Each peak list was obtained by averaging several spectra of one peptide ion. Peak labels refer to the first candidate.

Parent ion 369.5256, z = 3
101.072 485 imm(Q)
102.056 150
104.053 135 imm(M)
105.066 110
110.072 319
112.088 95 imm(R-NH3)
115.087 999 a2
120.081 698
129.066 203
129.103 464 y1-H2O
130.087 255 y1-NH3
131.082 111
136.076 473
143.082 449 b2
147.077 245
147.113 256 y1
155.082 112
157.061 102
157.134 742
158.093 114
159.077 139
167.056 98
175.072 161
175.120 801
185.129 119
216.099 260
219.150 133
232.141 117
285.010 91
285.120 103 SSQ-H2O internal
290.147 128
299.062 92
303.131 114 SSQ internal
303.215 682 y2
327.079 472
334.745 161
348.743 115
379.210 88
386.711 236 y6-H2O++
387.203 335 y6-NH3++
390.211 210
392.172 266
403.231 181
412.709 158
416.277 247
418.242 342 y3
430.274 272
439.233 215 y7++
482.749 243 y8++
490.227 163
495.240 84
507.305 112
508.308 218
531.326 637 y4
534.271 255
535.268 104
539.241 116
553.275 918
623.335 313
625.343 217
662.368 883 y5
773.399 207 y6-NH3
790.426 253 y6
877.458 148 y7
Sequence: AASSQMLDRK
Certainty: 60%
Runners-up: AASSQMLDKR [30%]

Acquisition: The origin of the sample is Escherichia coli. Fragmentation method: HCD.